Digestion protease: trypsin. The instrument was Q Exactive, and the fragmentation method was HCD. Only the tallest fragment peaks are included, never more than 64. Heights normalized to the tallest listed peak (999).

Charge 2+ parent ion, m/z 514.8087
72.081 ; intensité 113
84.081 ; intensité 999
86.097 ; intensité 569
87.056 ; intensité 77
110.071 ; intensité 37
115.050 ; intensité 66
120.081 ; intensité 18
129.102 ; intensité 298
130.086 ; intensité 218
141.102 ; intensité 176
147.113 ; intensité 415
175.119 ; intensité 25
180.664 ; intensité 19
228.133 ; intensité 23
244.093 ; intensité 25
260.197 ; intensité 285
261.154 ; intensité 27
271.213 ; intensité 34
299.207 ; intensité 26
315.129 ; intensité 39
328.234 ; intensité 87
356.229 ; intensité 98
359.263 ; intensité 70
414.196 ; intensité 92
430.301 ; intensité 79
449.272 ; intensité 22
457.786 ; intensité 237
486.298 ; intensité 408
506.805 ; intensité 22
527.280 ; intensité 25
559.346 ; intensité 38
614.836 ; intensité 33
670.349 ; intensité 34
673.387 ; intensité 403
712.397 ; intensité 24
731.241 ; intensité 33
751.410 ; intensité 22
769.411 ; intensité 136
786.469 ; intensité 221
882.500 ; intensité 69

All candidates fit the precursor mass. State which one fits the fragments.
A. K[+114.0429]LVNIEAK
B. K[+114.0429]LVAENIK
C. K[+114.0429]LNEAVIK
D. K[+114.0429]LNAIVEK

The answer is C, K[+114.0429]LNEAVIK.

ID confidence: firm, 99%
Fragment matches:
m/z 147.11: y(1)
m/z 260.20: y(2)
m/z 359.26: y(3)
m/z 430.30: y(4)
m/z 559.35: y(5)
m/z 673.39: y(6)
m/z 786.47: y(7)
m/z 356.23: b(2)
m/z 670.35: b(5)
m/z 769.41: b(6)
m/z 882.50: b(7)
m/z 129.10: y(1)-H2O
m/z 130.09: y(1)-NH3
m/z 751.41: b(6)-H2O
m/z 328.23: a(2)
m/z 228.13: int LN
m/z 244.09: int NE
m/z 315.13: int NEA
m/z 414.20: int NEAV
m/z 72.08: Imm-V
m/z 84.08: Imm-K-NH3
m/z 86.10: Imm-L/I
m/z 87.06: Imm-N